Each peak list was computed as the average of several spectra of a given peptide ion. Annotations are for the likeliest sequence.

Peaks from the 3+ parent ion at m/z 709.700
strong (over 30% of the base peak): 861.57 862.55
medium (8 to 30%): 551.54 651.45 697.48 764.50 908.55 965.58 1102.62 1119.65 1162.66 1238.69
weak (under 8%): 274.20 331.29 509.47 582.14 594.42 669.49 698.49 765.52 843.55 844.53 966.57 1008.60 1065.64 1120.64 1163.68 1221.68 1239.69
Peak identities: 594.42 [y5], 651.45 [y6 +G], 764.50 [y7 +L], 861.57 [y8 +P], 1008.60 [y9 +F], 1065.64 [y10 +G], 1162.66 [y11 +P], 582.14 [y11²⁺], 697.48 [b8], 908.55 [b10 +PN], 965.58 [b11 +G], 1119.65 [b13 +PG], 843.55 [y8-H2O], 844.53 [y8-NH3], 1102.62 [b13-NH3], 551.54 [b13-H2O²⁺], 669.49 [a8], 1238.69 [a14], 698.49 [b8 M+1], 765.52 [y7 M+1], 862.55 [y8 M+1], 966.57 [b11 M+1], 1120.64 [b13 M+1], 1163.68 [y11 M+1]
Putative peptide: RAQGGLGGPNGPGFPLGFGQSR
Match confidence: good
Other contenders: -
Mods: none
Chemical formula: C93H143N31O27

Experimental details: Sample from Zea mays. Tandem mass spectra were obtained by HCD. Low-resolution MS/MS; allow 0.5 m/z on fragment masses.